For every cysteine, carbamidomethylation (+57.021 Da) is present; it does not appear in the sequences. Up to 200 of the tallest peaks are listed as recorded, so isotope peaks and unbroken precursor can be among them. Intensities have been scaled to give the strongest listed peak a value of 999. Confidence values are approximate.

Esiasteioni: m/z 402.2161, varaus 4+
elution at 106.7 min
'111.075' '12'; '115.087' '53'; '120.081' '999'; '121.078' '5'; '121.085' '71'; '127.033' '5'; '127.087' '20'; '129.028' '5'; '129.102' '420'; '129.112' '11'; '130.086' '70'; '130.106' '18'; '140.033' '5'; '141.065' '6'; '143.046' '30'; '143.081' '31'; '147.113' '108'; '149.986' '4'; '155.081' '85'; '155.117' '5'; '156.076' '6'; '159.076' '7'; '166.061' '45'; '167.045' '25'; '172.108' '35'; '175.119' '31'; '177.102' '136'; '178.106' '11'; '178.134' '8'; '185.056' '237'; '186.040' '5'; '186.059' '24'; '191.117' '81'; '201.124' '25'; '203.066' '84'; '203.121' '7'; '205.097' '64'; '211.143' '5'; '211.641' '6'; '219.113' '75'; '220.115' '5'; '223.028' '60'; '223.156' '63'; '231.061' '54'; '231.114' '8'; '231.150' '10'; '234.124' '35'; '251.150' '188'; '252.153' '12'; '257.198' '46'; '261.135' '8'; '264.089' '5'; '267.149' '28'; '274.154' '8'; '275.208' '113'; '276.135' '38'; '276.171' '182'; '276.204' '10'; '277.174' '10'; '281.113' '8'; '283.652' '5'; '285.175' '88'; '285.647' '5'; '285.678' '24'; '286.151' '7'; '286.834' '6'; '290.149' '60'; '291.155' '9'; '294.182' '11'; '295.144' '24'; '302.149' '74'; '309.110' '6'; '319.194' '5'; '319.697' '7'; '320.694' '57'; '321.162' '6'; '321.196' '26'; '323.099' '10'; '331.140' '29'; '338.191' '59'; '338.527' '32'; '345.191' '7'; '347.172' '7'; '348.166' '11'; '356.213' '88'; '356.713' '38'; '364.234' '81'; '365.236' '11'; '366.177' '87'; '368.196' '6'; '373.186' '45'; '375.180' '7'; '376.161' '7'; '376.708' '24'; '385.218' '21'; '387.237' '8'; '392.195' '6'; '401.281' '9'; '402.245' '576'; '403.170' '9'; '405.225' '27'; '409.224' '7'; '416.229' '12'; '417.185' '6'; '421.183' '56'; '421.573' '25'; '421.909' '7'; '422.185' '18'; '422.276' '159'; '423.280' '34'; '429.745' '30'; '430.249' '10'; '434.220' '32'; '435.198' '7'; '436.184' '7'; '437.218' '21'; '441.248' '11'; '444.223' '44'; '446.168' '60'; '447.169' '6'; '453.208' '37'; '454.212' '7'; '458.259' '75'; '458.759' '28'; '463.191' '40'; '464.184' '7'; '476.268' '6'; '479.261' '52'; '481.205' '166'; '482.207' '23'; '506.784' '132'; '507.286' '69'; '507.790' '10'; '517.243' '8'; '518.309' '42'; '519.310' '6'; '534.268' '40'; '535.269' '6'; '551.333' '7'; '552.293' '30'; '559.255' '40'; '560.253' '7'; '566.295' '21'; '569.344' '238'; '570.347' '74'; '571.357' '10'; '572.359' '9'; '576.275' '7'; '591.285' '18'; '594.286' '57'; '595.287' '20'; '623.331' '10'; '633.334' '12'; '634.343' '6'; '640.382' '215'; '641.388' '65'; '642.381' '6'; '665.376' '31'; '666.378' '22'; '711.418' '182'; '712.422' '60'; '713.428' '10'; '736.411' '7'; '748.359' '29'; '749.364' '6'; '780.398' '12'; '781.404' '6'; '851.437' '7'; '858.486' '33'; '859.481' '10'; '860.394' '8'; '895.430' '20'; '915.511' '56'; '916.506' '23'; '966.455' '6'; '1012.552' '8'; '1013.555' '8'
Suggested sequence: DDIHLPGFAAFFKK 99%
Calculated mass: 1604.8351 Da
Mass error: +0.1 ppm
Explained intensity: 74%
Backbone bonds with an ion: 12 of 13
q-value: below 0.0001
Protein match: Ferritin (NEMVEDRAFT_v1g208427, A7S8I5)
Residues: 117-130
Taxon: Nematostella vectensis
Neutral mass: 1604.835 Da
Labelled peaks: 147.11 -> y_1 +K; 275.21 -> y_2 +K; 422.28 -> y_3 +F; 211.64 -> y_3++; 569.34 -> y_4 +F; 285.18 -> y_4++; 640.38 -> y_5 +A; 320.69 -> y_5++; 711.42 -> y_6 +A; 356.21 -> y_6++; 858.49 -> y_7 +F; 429.75 -> y_7++; 286.83 -> y_7+++; 915.51 -> y_8 +G; 458.26 -> y_8++; 1012.55 -> y_9 +P; 506.78 -> y_9++; 338.19 -> y_9+++; 421.57 -> y_11+++ +HL; 231.06 -> b_2 +DD; 481.21 -> b_4 +IH; 594.29 -> b_5 +L; 748.36 -> b_7 +PG; 895.43 -> b_8 +F; 129.10 -> y_1-H2O; 130.09 -> y_1-NH3; 257.20 -> y_2-H2O; 551.33 -> y_4-H2O; 463.19 -> b_4-H2O; 576.28 -> b_5-H2O; 203.07 -> a_2; 453.21 -> a_4; 566.30 -> a_5; 115.09 -> int. AA-CO; 127.09 -> int. PG-CO; 143.08 -> int. AA; 155.08 -> int. PG; 177.10 -> int. GF-CO; 191.12 -> int. FA-CO; 205.10 -> int. GF; 211.14 -> int. LP; 219.11 -> int. FA; 223.16 -> int. IH-CO; 251.15 -> int. IH; 267.15 -> int. FF-CO; 276.14 -> int. GFA; 276.17 -> int. FK; 290.15 -> int. FAA; 295.14 -> int. FF; 302.15 -> int. PGF; 347.17 -> int. GFAA; 364.23 -> int. IHL; 366.18 -> int. DIH; 373.19 -> int. PGFA; 405.23 -> int. HLPG; 437.22 -> int. FAAF; 444.22 -> int. PGFAA; 479.26 -> int. DIHL; 120.08 -> imm. F; 121.09 -> imm. F iso1; 130.11 -> y_1-H2O iso1; 178.11 -> int. GF-CO iso1; 220.12 -> int. FA iso1; 252.15 -> int. IH iso1; 277.17 -> int. FK iso1; 285.68 -> y_4++ iso1; 291.16 -> int. FAA iso1; 321.20 -> y_5++ iso1; 338.53 -> y_9+++ iso1; 356.71 -> y_6++ iso1; 365.24 -> int. IHL iso1; 421.91 -> y_11+++ iso1; 423.28 -> y_3 iso1; 430.25 -> y_7++ iso1; 454.21 -> a_4 iso1; 458.76 -> y_8++ iso1; 482.21 -> b_4 iso1; 507.29 -> y_9++ iso1; 507.79 -> y_9++ iso2; 570.35 -> y_4 iso1; 595.29 -> b_5 iso1; 641.39 -> y_5 iso1; 712.42 -> y_6 iso1; 713.43 -> y_6 iso2; 749.36 -> b_7 iso1; 859.48 -> y_7 iso1; 1013.56 -> y_9 iso1

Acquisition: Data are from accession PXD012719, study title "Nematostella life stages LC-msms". The sample was sourced from Nematostella vectensis. The protein sample was treated with trypsin for digestion. Instrument and fragmentation method: Q Exactive, HCD.